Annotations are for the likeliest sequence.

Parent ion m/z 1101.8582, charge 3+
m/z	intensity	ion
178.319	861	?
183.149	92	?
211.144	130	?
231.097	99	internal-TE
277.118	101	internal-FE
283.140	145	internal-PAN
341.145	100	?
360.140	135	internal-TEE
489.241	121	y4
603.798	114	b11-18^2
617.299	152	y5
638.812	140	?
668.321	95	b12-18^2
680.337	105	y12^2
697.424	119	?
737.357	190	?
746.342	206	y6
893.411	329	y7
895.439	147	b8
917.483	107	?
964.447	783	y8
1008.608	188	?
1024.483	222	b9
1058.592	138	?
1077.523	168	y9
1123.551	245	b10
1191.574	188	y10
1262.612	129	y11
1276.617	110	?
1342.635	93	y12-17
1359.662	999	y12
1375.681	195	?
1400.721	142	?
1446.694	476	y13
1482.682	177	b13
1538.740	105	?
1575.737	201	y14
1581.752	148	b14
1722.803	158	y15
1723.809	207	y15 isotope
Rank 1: (carb)-YPHLANGVEVTEEVFESPANIAFEQAENR [45%]

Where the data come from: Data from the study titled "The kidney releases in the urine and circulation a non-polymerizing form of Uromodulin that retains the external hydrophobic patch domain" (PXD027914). Sample details: organism: Homo sapiens; method: Orbitrap Fusion Lumos, trypsin digest, EThcD. The peptides come from proteins digested with trypsin. Fragmentation was done with HCD.